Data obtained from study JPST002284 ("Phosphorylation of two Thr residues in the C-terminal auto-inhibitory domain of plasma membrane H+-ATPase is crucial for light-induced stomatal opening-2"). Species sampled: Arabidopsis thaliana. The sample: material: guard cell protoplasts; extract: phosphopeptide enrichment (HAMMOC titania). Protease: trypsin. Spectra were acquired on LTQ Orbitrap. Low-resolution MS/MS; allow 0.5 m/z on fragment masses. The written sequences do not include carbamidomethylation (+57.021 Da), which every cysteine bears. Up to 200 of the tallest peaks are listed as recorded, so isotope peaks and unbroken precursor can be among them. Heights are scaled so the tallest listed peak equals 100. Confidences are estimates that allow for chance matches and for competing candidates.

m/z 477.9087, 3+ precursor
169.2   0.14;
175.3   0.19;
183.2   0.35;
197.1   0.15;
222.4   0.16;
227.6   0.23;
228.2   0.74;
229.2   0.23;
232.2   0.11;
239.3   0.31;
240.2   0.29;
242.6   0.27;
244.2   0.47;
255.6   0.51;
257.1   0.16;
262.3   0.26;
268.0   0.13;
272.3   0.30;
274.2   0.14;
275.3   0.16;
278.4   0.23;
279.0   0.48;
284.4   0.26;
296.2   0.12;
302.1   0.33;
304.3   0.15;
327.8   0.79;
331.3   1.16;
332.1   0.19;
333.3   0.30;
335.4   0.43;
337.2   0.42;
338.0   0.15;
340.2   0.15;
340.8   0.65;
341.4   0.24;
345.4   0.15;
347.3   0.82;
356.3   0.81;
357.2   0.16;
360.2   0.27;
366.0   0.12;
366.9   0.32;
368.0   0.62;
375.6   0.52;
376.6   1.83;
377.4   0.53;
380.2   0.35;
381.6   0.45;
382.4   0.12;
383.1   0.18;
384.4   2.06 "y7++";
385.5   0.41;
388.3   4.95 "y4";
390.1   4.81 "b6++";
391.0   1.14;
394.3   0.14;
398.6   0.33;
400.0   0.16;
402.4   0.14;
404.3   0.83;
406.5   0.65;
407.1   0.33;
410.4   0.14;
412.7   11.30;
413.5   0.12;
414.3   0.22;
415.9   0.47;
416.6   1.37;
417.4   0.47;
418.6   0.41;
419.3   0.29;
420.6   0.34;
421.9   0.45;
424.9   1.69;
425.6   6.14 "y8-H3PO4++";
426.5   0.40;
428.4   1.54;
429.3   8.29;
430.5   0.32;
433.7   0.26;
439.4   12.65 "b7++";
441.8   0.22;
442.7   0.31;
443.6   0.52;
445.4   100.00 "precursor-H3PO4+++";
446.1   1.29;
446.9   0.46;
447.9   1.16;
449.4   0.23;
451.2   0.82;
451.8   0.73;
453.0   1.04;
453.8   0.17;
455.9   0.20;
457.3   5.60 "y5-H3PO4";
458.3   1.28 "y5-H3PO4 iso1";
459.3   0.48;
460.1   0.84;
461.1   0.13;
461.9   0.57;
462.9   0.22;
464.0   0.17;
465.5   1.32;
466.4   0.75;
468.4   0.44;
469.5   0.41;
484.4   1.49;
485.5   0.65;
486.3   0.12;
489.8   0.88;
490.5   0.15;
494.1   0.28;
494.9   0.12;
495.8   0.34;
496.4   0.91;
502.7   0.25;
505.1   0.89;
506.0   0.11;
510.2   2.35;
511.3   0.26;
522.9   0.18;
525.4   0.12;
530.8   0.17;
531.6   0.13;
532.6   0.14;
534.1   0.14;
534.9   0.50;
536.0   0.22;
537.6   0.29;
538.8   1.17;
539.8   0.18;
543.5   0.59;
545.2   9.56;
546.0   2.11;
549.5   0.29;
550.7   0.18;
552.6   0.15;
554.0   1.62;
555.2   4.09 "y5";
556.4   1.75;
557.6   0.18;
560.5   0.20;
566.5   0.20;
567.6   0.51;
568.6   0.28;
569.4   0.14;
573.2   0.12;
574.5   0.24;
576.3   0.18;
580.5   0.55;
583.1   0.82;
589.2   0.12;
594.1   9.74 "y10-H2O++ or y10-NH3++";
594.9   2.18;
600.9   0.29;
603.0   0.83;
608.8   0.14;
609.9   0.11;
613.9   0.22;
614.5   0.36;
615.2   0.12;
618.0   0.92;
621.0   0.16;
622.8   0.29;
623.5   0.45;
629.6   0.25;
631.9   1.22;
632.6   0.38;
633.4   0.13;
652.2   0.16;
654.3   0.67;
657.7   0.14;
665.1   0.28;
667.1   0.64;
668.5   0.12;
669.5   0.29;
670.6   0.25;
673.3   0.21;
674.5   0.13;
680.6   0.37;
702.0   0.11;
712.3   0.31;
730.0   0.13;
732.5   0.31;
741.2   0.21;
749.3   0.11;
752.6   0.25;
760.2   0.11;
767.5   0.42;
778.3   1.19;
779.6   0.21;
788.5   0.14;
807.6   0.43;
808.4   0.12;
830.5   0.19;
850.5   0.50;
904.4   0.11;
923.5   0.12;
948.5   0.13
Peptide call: VKQKT[+79.9663]LVS[+79.9663]GGVR (high)
Modifications: phosphorylation on T5 and phosphorylation on S8 | Chemical formula: C55H104N18O22P2 | Calculated mass: 1430.7048 Da | Mass error: -0.4 ppm | Bonds covered: 4 of 11 | Observed mass: 1430.704 Da